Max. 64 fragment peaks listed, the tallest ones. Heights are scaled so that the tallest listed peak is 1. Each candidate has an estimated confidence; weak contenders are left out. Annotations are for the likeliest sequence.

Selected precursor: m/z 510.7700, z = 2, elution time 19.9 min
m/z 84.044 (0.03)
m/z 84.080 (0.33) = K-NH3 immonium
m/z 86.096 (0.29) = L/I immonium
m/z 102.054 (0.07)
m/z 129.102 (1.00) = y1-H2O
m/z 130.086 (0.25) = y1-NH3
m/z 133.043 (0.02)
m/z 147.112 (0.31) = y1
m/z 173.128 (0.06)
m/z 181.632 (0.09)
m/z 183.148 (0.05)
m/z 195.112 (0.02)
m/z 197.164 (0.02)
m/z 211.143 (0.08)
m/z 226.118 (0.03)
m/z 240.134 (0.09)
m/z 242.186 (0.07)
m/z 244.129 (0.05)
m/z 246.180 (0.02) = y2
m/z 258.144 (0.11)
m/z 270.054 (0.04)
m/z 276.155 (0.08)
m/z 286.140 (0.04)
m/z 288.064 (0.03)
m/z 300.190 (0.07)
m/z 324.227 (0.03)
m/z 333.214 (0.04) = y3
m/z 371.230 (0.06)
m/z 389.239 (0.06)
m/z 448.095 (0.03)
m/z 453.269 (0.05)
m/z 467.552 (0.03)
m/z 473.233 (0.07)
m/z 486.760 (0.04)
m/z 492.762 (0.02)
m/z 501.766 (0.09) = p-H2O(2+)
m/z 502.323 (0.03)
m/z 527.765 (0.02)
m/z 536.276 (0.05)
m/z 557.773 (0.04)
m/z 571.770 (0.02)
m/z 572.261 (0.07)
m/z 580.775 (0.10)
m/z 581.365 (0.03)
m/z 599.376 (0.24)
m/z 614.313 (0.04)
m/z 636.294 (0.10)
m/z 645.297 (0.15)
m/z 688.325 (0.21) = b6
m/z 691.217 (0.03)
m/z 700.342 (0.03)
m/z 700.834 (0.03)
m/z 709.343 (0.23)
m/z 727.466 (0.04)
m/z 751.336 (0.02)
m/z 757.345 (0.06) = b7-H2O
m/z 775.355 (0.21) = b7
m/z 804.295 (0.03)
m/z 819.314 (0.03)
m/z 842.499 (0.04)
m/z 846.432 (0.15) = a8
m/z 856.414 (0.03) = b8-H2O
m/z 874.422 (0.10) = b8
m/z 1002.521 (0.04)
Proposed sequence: [Formyl]-SRLTSDSVK
ID confidence: long shot
Lower-ranked matches: S[Formyl]RLTSDSVK [long shot]; SRLTS[Formyl]DSVK [long shot]
Neutral mass: 1019.525 Da

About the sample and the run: Taxon: Mus musculus. Sample details: material: keratinocytes; genotype: Cre-inducible TurboID-MAP3K1 transgenic. The proteins had been digested by trypsin. The mass spectrometer used was Orbitrap Eclipse, with HCD as the fragmentation method.